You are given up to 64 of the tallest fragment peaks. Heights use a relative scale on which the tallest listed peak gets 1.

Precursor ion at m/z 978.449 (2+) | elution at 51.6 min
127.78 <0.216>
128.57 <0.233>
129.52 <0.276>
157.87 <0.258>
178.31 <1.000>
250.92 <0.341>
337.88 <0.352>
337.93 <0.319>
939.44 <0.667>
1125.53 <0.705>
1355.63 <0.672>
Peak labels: 939.44: y8 | 1125.53: y9 | 1355.63: y11
Rank 1: ASSQVQETWSTM[Oxidation]GQLMR [35%]; else ASSQVQETWSTMGQLM[Oxidation]R [25%]
Neutral mass: 1954.883 Da

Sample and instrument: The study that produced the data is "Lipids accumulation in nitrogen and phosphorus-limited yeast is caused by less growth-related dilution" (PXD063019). The study covers Yarrowia lipolytica and Rhodotorula toruloides. Digestion enzyme: trypsin. Peptides were fragmented with HCD.